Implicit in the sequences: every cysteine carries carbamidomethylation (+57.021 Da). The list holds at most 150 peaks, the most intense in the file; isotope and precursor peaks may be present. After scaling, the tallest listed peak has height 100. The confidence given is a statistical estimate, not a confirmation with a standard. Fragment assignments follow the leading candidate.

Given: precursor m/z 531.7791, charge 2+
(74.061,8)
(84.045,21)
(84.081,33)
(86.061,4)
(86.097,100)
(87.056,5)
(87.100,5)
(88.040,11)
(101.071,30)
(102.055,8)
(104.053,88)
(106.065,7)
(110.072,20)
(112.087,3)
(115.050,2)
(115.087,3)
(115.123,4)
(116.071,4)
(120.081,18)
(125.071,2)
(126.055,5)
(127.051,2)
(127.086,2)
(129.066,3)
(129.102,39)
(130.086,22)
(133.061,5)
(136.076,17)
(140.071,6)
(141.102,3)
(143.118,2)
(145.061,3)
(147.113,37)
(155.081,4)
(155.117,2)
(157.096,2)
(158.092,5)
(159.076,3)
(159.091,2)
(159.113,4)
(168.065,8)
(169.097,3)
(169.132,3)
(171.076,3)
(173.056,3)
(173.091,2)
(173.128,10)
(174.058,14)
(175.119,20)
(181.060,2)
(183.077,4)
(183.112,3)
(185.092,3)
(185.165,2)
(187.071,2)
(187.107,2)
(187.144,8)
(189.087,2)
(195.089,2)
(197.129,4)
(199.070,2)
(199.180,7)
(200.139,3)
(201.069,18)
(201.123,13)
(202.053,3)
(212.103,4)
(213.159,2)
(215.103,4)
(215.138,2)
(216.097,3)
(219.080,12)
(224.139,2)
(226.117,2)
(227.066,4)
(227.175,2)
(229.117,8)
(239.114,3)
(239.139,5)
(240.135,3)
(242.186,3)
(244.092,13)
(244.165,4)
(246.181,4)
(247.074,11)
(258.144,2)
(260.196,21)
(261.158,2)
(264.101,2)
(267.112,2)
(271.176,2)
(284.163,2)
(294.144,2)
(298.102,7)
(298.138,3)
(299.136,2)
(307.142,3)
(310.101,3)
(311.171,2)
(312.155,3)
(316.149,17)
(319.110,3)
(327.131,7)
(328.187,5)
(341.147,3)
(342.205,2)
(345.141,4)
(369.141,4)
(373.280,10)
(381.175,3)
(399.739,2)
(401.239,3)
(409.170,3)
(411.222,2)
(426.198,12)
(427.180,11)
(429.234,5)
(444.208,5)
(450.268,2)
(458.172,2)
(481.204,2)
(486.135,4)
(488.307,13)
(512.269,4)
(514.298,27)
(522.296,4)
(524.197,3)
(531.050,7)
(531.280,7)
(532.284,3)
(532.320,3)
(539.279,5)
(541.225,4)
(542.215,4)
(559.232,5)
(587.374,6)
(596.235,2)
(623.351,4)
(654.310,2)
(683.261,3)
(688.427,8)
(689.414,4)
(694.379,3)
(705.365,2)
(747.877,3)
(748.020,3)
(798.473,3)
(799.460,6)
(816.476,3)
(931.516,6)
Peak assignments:
y_1 +K	147.11
y_2 +L	260.20
y_3 +I	373.28
y_4 +D	488.31
y_5 +V	587.37
y_6 +T	688.43
y_7 +Q	816.48
y_8 +D	931.52
b_2 +MD	247.07
y_1-H2O	129.10
y_1-NH3	130.09
y_2-H2O	242.19
y_7-H2O	798.47
y_7-NH3	799.46
y_7-H2O^2+	399.74
b_4-H2O	458.17
a_2	219.08
int(TVD-H2O)	298.14
int(TVD)	316.15
int(DQT-H2O)	327.13
int(VDI)	328.19
int(DQT)	345.14
int(TVDI)	429.23
int(DQTV)	444.21
T immonium	74.06
Q-NH3 immonium	84.05
K-NH3 immonium	84.08
L/I immonium	86.10
D immonium	88.04
Q immonium	101.07
M immonium	104.05
L/I immonium isotope	87.10
Possible identities:
- MDQTVDILK, probability 99%
Mods: none; Bonds covered: 8 of 8; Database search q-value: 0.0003; Order not fixed by the main ion series: none

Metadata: Sampled organism(s): Plasmodium falciparum 3D7. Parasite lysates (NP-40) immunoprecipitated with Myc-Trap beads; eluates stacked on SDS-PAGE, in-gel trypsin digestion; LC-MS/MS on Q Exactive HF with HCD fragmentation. Recorded for this sample: genotype: episomal PfRbx1-myc expression; treatment: Myc-Trap immunoprecipitation; extract: anti-Myc immunoprecipitate eluate. Proteolytic enzyme: trypsin. These are HCD spectra acquired on Q Exactive HF.